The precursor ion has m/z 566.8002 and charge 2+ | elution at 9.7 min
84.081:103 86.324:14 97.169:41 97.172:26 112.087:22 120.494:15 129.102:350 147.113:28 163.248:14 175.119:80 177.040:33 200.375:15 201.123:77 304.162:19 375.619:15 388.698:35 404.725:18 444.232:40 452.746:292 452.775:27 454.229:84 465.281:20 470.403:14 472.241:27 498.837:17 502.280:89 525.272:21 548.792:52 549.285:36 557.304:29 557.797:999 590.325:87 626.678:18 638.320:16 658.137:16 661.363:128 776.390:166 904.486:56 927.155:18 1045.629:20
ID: EVKDAGTKER (very strong, 99%)
Elemental formula: C46H81N15O18
Calculated mass: 1131.5884 Da
Cleavages seen: 7 of 9
Precursor neutral mass: 1131.586 Da
Marked peaks:
175.119  y1
304.162  y2
590.325  y5
661.363  y6
776.390  y7
388.698  y7++
904.486  y8
452.746  y8++
502.280  y9++
472.241  b4
444.232  y8-NH3++
454.229  b4-H2O
525.272  b5-H2O
201.123  a2
557.797  precursor-H2O++
84.081  imm(K-NH3)
112.087  imm(R-NH3)

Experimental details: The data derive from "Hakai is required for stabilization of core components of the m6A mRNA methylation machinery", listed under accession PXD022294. Source species: Drosophila melanogaster. Sample conditions: strain: S2R+; material: cells; genotype: control knockdown (lacZ dsRNA). enzyme=trypsin. Instrument used: Q Exactive Plus. Fragmentation used: HCD.